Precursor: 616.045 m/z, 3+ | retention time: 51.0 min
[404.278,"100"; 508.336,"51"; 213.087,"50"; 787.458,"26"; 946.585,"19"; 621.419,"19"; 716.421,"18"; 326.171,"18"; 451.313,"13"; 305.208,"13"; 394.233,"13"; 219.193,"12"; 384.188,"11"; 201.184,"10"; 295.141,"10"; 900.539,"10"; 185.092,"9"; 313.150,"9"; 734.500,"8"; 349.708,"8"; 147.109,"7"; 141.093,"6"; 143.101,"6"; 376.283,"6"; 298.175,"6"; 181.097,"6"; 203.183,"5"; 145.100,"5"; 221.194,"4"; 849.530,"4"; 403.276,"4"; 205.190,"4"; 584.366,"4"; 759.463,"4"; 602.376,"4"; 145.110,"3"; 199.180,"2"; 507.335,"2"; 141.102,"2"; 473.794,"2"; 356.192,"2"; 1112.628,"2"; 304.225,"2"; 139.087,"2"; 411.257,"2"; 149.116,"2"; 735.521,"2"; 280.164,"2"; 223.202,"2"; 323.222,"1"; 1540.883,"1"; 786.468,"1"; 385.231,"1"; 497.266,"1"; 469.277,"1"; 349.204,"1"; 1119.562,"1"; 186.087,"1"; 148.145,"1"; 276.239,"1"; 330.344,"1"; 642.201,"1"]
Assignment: [iTRAQ8plex]-VPTNALPDLIGK[iTRAQ8plex] (prob. 99%)
Calculated monoisotopic mass: 1845.1185 Da
Share of listed intensity explained: 76%
Bonds covered: 10 of 11
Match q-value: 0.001
Order taken from the database: P2-T3
Assignments: 404.278 [b1], 508.336 [y2], 213.087 [PD internal], 787.458 [b5], 946.585 [y6], 621.419 [y3], 716.421 [b4], 326.171 [LPD internal], 451.313 [y1], 305.208 [intact tag], 384.188 [PTNA internal], 295.141 [PTN-H2O internal], 900.539 [b6], 185.092 [PD-CO internal], 313.150 [PTN internal], 734.500 [y4], 376.283 [a1], 849.530 [y5], 584.366 [b3-H2O], 759.463 [a5], 602.376 [b3], 473.794 [y6 2+], 1112.628 [b8], 497.266 [PTNAL internal], 186.087 [NA internal]

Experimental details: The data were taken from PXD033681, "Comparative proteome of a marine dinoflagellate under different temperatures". The sample was sourced from Prorocentrum donghaiense. The study asks how temperature changes the proteome of the marine dinoflagellate Prorocentrum donghaiense. Cultures were acclimated semi-continuously at 19, 22, 25 and 28 °C, and two biological replicates per temperature were combined in one iTRAQ 8-plex set that was fractionated before LC-MS/MS. Recorded for this sample: material: cells; medium: K medium in filtered seawater (30 psu); itraq mix: 19, 22, 25 and 28 °C, two biological replicates each. Proteins were digested with trypsin. Acquisition details: instrument Q Exactive, fragmentation HCD.